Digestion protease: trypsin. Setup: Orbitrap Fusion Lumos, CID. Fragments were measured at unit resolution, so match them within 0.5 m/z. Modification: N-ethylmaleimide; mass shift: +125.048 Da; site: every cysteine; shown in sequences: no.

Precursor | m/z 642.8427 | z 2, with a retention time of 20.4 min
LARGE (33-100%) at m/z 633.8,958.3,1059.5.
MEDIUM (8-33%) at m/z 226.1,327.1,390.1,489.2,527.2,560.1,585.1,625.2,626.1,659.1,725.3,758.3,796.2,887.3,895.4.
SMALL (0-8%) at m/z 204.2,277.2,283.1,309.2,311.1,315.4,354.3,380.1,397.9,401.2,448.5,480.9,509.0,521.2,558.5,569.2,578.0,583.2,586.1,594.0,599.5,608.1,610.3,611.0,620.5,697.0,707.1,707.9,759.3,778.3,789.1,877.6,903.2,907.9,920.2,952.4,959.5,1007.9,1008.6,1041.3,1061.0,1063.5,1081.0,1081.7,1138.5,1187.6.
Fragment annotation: 204.2 y2 +GK; 390.1 y4 +GE; 489.2 y5 +V; 560.1 y6 +A; 659.1 y7 +V; 758.3 y8 +V; 887.3 y9 +E; 958.3 y10 +A; 1059.5 y11 +T; 1187.6 y12 +Q; 226.1 b2 +PQ; 327.1 b3 +T; 397.9 b4 +A; 527.2 b5 +E; 725.3 b7 +VV; 796.2 b8 +A; 895.4 b9 +V; 952.4 b10 +G; 1081.7 b11 +E; 1138.5 b12 +G; 1041.3 y11-H2O; 585.1 y12-H2O^2; 309.2 b3-H2O; 380.1 b4-H2O; 509.0 b5-H2O; 608.1 b6-H2O; 1063.5 b11-H2O; 633.8 prec-H2O^2; 759.3 y8 M+1; 959.5 y10 M+1
Candidates, best first:
1. PQTAEVVAVGEGK (99%)
Mods: none
Formula: C55H93N15O20
Calculated mass: 1283.6721 Da
Precursor error: -1.0 ppm
Explained intensity: 82%
Cleavages seen: 12 of 12
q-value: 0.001
Neutral mass: 1283.671 Da